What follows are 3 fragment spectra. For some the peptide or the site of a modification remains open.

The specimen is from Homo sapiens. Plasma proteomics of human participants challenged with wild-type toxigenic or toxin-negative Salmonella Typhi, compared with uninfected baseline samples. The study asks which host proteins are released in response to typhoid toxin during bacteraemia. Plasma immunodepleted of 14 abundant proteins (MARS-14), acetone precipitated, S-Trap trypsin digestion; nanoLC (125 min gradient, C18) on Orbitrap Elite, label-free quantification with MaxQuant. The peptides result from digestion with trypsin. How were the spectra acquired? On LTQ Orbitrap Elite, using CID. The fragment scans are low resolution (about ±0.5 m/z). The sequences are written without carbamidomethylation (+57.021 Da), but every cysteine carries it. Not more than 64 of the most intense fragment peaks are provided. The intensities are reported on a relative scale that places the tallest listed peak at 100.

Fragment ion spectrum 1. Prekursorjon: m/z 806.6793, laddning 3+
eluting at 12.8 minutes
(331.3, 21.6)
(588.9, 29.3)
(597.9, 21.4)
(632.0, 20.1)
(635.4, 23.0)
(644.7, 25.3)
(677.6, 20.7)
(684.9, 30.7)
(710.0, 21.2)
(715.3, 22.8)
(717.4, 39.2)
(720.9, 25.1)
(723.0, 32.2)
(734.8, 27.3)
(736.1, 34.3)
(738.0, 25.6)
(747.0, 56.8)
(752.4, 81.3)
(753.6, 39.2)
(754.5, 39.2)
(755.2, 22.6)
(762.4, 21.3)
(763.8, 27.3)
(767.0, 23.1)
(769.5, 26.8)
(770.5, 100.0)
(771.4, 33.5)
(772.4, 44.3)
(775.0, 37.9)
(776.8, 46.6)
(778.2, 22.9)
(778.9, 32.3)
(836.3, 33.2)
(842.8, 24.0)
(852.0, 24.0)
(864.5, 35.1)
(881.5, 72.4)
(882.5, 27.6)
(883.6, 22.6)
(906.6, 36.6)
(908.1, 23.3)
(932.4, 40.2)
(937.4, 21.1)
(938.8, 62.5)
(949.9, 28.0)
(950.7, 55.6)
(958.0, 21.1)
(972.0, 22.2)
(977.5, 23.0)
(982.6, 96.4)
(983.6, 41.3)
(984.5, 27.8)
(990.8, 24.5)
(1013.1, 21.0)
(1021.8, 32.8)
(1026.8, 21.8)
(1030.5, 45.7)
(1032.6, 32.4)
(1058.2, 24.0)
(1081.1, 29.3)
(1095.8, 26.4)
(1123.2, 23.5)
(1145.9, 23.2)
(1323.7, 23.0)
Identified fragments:
588.9: b10-H2O++
597.9: b10++
677.6: y11++
710.0: b12-H2O++
720.9: y18+++
734.8: y12++
752.4: y6
778.2: y13++
842.8: y14++
864.5: b7
881.5: y7
882.5: y7 iso1
906.6: y15++
949.9: y16++
982.6: y8
983.6: y8 iso1
1013.1: b17-H2O++
1095.8: y9
1323.7: b11
Putative peptide: (+27.99)-ETTCSKESNEELTESCETKK - moderate, 80% / something unlisted - very weak, 20%

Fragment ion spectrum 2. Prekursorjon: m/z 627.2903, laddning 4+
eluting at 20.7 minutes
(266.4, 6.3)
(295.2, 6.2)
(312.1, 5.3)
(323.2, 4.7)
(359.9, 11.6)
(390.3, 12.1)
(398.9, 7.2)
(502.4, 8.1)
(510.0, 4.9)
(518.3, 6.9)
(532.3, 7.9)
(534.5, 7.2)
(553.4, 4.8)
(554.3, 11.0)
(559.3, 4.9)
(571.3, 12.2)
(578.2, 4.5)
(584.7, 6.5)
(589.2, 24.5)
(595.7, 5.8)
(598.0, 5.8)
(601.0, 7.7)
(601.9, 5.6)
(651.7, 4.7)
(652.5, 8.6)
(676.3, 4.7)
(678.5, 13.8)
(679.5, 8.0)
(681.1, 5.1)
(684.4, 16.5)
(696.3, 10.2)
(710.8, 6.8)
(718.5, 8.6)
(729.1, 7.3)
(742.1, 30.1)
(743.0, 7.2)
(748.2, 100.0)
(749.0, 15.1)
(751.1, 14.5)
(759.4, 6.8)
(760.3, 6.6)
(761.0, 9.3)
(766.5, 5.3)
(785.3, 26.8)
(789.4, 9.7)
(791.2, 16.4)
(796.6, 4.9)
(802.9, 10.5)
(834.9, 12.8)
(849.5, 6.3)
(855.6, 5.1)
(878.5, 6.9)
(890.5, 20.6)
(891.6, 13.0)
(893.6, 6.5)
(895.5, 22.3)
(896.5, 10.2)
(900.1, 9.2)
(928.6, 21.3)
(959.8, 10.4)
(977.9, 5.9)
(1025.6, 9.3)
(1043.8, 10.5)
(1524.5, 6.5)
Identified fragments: -
Putative peptide: none found

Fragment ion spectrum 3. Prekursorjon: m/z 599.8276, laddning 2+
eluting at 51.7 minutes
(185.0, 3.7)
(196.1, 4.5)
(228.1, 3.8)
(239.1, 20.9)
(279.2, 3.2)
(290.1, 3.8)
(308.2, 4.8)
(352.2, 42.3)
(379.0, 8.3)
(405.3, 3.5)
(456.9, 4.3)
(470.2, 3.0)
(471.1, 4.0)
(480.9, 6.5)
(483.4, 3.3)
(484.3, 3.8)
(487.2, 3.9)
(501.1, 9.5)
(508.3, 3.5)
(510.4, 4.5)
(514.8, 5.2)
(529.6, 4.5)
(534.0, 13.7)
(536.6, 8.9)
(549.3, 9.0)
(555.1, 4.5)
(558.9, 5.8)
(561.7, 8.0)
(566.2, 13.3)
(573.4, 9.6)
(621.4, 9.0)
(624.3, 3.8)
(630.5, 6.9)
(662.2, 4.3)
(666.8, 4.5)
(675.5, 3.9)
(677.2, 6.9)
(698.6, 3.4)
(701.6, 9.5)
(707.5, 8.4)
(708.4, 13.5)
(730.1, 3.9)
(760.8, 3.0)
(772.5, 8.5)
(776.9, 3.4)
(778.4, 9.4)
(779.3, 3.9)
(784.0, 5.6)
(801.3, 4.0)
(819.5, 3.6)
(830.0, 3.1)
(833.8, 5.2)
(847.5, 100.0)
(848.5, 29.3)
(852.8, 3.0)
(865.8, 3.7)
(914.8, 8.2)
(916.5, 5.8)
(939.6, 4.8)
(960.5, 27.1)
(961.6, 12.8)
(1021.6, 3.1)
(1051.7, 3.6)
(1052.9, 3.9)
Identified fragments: -
Putative peptide: unassigned